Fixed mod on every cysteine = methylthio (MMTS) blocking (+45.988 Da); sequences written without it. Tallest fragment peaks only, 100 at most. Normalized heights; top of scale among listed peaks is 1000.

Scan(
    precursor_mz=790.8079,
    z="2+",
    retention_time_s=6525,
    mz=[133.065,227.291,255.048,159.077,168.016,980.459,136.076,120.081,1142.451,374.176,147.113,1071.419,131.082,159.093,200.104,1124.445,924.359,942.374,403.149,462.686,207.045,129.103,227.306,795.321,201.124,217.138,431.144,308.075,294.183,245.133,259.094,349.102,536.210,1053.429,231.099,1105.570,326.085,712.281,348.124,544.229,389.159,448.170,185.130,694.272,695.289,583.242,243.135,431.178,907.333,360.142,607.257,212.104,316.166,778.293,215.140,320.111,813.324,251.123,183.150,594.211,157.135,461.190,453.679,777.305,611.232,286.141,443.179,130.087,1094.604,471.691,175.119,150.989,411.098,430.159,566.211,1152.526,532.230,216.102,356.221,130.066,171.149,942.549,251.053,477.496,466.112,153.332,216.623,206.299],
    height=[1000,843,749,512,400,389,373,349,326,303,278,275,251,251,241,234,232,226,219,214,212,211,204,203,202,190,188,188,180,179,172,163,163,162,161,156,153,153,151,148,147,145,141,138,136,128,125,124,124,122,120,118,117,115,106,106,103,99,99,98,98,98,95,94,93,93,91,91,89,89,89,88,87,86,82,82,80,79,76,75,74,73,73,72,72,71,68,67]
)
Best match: QACVYTTEEAIASC [very high]
Modifications: only the fixed ones
Formula: C63H101N15O24S4
Calculated monoisotopic mass: 1579.6027 Da
Precursor mass error: -0.9 ppm
Bonds covered: 12 of 13
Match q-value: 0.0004
Cleavage: one end was not made by the enzyme
Peaks accounted for: 255.048 (y2), 168.016 (y1), 136.076 (immonium Y), 1142.451 (b10), 1071.419 (b9), 200.104 (b2), 1124.445 (b10-H2O), 924.359 (b8-H2O), 942.374 (b8), 795.321 (b7-H2O), 431.144 (b4-NH3), 308.075 (y3-H2O), 349.102 (b3), 326.085 (y3), 712.281 (b6), 448.170 (b4), 694.272 (b6-H2O), 583.242 (a5), 431.178 (internal-TEEA), 360.142 (internal-TEE), 320.111 (internal-ACV), 813.324 (b7), 594.211 (b5-NH3), 461.190 (internal-TTEE), 611.232 (b5), 430.159 (b4-H2O)

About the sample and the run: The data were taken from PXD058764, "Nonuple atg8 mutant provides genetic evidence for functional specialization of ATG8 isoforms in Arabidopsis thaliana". Species: Arabidopsis thaliana. The sample: strain: Col-0; material: seedlings, 7-day-old; extract: streptavidin pull-down of biotinylated proteins, on-bead trypsin digest. The proteins had been digested by trypsin. Acquisition: HCD on Orbitrap Exploris 480.